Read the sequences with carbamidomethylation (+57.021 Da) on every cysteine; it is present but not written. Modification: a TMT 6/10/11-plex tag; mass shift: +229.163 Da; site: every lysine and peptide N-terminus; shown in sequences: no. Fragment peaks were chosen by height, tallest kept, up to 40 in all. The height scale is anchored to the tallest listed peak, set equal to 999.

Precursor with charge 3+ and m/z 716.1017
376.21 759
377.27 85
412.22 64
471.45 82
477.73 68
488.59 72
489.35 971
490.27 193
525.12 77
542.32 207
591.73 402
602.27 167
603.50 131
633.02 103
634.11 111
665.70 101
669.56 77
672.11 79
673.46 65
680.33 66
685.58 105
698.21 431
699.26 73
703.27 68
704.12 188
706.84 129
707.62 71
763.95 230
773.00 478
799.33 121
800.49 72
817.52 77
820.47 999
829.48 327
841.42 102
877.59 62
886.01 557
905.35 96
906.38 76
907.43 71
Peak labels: 376.21 y1 +K, 489.35 y2 +L, 602.27 y3 +L, 817.52 y5 +NT, 841.42 b7, 477.73 b8^2 +L, 542.32 b9^2 +E, 591.73 b10^2 +V, 665.70 b11^2 +F, 773.00 b13^2 +NT, 829.48 b14^2 +L, 886.01 b15^2 +L, 763.95 b13-H2O^2, 820.47 b14-H2O^2, 377.27 y1 M+1, 490.27 y2 M+1
Interpretation: GSIGPTVLEVFNTLLK
How sure: 90%
Modifications: only the fixed ones
Calculated mass: 2145.2815 Da
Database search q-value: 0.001
Protein: Protein EFR3 homolog A (EFR3A, Q14156)
Organism: Homo sapiens
Residues the ladder does not order: G1-V7, N12-T13

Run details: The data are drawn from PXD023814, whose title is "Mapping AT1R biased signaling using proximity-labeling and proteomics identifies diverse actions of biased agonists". The sample was taken from Homo sapiens. Conditions of this sample: material: cells (streptavidin-enriched proximity-labeled proteins); genotype: doxycycline-inducible AT1R-APEX overexpression; extract: biotin-streptavidin enrichment; method: TMT multiplexed labeling, Orbitrap. Enzyme: trypsin. The experiment used CID for fragmentation. Fragment tolerance: 0.5 m/z.